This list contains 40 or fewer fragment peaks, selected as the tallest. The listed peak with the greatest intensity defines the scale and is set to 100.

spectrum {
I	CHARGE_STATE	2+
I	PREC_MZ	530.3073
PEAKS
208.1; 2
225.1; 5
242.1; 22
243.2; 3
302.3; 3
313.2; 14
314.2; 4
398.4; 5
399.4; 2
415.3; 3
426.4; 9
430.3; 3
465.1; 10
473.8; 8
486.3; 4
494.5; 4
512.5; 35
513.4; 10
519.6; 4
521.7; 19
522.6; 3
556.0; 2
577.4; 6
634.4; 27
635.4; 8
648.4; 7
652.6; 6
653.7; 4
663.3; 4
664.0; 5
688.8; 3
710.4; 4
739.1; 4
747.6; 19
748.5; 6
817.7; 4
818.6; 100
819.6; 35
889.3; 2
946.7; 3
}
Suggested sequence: IQALGFQFK[Label:13C(6)15N(2)]
Confidence: confident, 99%
Elemental formula: C45[13C]6H78N10[15N]2O12
Monoisotopic mass: 1058.6004 Da
Error: -0.3 ppm
Cleavages seen: 7 of 8
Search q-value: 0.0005
Protein: Epimerase family protein SAV0769 (SAV0769, Q99VK8)
Position in protein: 278-286
Taxon: Staphylococcus aureus
Residues the ladder does not order: F8-K9
Matched peaks: b2-NH3 (225.1) | b2 (242.1) | y2 (302.3) | b3 (313.2) | a4 (398.4) | b4 (426.4) | y3 (430.3) | y8²⁺ (473.8) | precursor-H2O²⁺ (521.7) | y4 (577.4) | y5 (634.4) | y5 M+1 (635.4) | y6 (747.6) | y6 M+1 (748.5) | y7 (818.6) | y7 M+1 (819.6) | y8 (946.7)

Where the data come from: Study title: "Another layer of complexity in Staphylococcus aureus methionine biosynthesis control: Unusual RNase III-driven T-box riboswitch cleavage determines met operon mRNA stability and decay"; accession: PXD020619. Origin (species): Staphylococcus aureus subsp. aureus str. Newman. Glass-bead lysis, TCEP reduction, iodoacetamide alkylation, tryptic in-solution digest, C18 ZipTip desalting; nanoLC (20 cm C18, 180 min acetonitrile gradient) on Orbitrap Elite/Velos Pro, full scan at 60,000 resolution, top-20 CID MS/MS in ion trap. Sample conditions: strain: Newman; material: cells; medium: chemically defined medium without methionine; treatment: methionine addition after methionine deprivation; dose: 10 mM methionine. Protein cleavage by trypsin. MS2 resolution: low (0.5 m/z tolerance).